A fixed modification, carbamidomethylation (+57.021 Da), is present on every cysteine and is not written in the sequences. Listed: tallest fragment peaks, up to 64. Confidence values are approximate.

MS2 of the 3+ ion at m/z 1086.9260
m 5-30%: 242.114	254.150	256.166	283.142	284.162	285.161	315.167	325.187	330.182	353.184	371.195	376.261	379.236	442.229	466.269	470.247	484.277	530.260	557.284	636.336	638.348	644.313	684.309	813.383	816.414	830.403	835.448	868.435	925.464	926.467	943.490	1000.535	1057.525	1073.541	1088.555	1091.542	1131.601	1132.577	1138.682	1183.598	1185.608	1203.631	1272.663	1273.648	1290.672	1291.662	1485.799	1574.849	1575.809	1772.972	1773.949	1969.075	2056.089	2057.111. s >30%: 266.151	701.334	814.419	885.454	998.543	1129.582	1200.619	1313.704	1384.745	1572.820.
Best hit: LAASATNSNIFISPVSISTALAMLALGSSGHTR - good, 90%
Modifications: none | Chemical formula: C141H236N40O46S | Calculated mass: 3257.7078 Da | Error: +14.8 ppm | Bond coverage: 18 of 32 | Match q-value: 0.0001 | Source protein: Corticosteroid-binding globulin (SERPINA6, H0W8T6) | Organism: Cavia porcellus
Explained peaks: [(256.166, "b3"), (266.151, "internal-SPV-H2O"), (284.162, "internal-SPV"), (315.167, "internal-SNI"), (325.187, "b4-H2O"), (371.195, "internal-SPVS"), (470.247, "y4"), (484.277, "internal-PVSIS"), (557.284, "y5"), (644.313, "y6"), (684.309, "y7-NH3"), (701.334, "y7"), (813.383, "b9-NH3"), (814.419, "y8"), (830.403, "b9"), (868.435, "y9-NH3"), (885.454, "y9"), (925.464, "b10-H2O"), (926.467, "b10-NH3"), (943.490, "b10"), (998.543, "y10"), (1073.541, "b11-NH3"), (1129.582, "y11"), (1183.598, "y12-NH3"), (1200.619, "y12"), (1203.631, "b12"), (1272.663, "b13-H2O"), (1273.648, "b13-NH3"), (1290.672, "b13"), (1313.704, "y13"), (1384.745, "y14"), (1485.799, "y15"), (1572.820, "y16"), (1773.949, "b18"), (1969.075, "y20"), (2056.089, "y21")]

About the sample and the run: The study covers Rattus norvegicus and Cavia porcellus. Sample conditions: run type: fraction series; material: cochlea (whole tissue); health: healthy; extract: SDS-PAGE in-gel trypsin digest; fraction: gel slice 4. Cleavage enzyme: trypsin. Instrument used: Q Exactive. Fragmentation used: HCD.